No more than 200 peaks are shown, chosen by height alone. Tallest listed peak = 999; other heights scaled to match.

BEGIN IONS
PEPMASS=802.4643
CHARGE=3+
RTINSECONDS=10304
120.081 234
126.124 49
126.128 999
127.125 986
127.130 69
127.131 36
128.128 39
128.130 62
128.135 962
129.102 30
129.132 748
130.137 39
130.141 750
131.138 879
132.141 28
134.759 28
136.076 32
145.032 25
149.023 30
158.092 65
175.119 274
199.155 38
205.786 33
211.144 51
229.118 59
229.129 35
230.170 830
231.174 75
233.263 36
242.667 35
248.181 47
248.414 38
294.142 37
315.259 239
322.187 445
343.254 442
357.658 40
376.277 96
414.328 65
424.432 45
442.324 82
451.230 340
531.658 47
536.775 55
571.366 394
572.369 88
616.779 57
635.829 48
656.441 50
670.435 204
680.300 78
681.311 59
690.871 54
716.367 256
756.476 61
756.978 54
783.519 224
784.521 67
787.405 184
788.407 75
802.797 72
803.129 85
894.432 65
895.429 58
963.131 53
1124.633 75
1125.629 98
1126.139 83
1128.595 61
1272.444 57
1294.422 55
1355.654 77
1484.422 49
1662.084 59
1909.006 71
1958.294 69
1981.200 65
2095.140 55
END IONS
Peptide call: (tmt)-LVEVLLEK(tmt)ETIGGDEFR (99%)
Molecular formula: C103[13C]8H183N23[15N]2O33 | Precursor mass error: +3.8 ppm | Explained intensity: 80% | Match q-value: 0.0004 | Observed mass: 2404.371 Da | Order not shown by the fragments: L6-E7, K8-E9, T10-I11, G12-D14
Identified fragments: reporter ion = 126.128 | reporter ion = 127.125 | reporter ion = 128.135 | reporter ion = 131.138 | whole tag = 230.170 | reporter ion = 130.141 | reporter ion = 129.132 | y(2) = 322.187 | b(1) = 343.254 | b(3) = 571.366 | y(3) = 451.230 | y(1) = 175.119 | a(1) = 315.259 | imm F = 120.081 | b(5) = 783.519 | b(4) = 670.435 | b(3) M+1 = 572.369 | b(2) = 442.324 | y(6) = 680.300 | whole tag M+1 = 231.174 | reporter ion = 127.130 | b(5) M+1 = 784.521 | y(1)-NH3 = 158.092 | y(8) = 894.432 | a(2) = 414.328 | reporter ion = 128.130 | b(9) 2+ = 756.476 | int VE = 229.118 | y(8) M+1 = 895.429 | b(9) 2+ M+1 = 756.978 | y(10) 2+ = 690.871 | reporter ion = 126.124 | reporter ion = 130.137 | reporter ion = 128.128 | reporter ion = 127.131 | reporter ion M+1 = 132.141

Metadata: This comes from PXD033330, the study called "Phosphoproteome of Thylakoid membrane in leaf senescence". Material from Arabidopsis thaliana was analysed. The sample: material: leaf thylakoid membrane; extract: phosphopeptides (Fe3+-NTA IMAC enrichment); fraction: 03. The enzyme used for digestion was trypsin. Mass spectrometer used: Q Exactive.